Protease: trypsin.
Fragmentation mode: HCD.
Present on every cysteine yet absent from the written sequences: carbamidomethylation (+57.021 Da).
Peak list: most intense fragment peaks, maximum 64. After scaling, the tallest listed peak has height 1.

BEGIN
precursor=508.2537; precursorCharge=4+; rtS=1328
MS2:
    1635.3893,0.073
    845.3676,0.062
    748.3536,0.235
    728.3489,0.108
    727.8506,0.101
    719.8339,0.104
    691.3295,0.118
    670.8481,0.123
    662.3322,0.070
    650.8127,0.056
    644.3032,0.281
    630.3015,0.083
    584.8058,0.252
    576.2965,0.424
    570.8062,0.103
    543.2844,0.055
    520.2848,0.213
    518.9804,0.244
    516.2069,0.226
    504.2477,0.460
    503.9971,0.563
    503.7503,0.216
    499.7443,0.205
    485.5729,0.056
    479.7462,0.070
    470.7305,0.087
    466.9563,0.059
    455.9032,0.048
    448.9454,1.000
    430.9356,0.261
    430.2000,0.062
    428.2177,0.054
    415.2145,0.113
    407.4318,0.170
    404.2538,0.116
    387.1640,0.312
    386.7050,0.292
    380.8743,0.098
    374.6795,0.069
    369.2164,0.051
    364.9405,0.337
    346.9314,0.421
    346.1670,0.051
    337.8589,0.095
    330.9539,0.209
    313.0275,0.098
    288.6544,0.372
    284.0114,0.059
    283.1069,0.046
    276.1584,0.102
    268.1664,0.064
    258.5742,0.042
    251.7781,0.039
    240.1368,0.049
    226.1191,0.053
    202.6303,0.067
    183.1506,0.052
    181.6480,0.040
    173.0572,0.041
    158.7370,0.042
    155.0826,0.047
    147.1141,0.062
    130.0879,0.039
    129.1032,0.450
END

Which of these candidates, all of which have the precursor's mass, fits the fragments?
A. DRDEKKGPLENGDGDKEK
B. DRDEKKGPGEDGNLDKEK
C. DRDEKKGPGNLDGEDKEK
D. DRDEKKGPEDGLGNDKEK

It's A: DRDEKKGPLENGDGDKEK. Matched b and y ions by option: 20 for A, 9 for B, 9 for C and 9 for D.

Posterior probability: 99%
Marked peaks: 129.10 = y1-H2O; 130.09 = y1-NH3; 147.11 = y1; 155.08 = GP internal; 173.06 = GD internal; 202.63 = y3++; 268.17 = GPL internal; 276.16 = y2; 288.65 = y5++; 346.17 = y6++; 374.68 = y7++; 386.71 = b6++; 387.16 = b3; 404.25 = y3; 415.21 = b7++; 428.22 = b11+++; 485.57 = b13+++; 503.75 = parent-H2O++++; 504.00 = parent-NH3++++; 504.25 = parent-NH3++++ iso1; 516.21 = b4; 520.28 = b9++; 576.30 = y5; 584.81 = b10++; 644.30 = b5; 691.33 = y6; 727.85 = b13++; 728.35 = b13++ iso1; 748.35 = y7; 845.37 = y8-NH3